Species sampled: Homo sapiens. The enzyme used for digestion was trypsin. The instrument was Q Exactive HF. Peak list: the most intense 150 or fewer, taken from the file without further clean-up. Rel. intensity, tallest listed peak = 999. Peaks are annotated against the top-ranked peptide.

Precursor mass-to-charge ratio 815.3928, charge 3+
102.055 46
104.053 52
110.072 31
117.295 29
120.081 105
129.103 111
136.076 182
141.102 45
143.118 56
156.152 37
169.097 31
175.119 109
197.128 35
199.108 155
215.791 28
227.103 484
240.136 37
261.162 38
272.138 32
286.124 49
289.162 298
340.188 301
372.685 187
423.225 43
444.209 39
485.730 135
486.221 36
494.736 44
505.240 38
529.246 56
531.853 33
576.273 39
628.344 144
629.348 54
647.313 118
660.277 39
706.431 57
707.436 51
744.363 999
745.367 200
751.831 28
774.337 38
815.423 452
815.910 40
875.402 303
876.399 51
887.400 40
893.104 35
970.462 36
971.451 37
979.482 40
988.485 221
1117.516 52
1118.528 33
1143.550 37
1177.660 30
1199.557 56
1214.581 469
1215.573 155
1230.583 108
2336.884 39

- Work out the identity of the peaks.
  - y1, 175.119
- y2, 289.162
- y4, 505.240
- y5, 576.273
- y6, 647.313
- y7, 744.363
- y7 2+, 372.685
- y8, 875.402
- y9, 988.485
- y10, 1117.516
- y11, 1214.581
- b2, 286.124
- b4, 529.246
- b5, 660.277
- b6, 774.337
- b7, 887.400
- b7 2+, 444.209
- b8 2+, 494.736
- b10, 1230.583
- b17 2+, 970.462
- y2-NH3, 272.138
- b8-NH3, 971.451
- b8-H2O 2+, 485.730
- b8-NH3 2+, 486.221
- int PA-CO, 141.102
- int PA, 169.097
- int EP-CO, 199.108
- int EP, 227.103
- int PAA, 240.136
- int LEP, 340.188
- imm E, 102.055
- imm M, 104.053
- y7 M+1, 745.367
- y8 M+1, 876.399
- y10 M+1, 1118.528

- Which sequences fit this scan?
  (+26)-VC(cam)KDMNLTLEPEIMPAATDNR (highly likely)

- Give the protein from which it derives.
  Aminoacylase-1 (ACY1, Q03154), residues 330 to 350.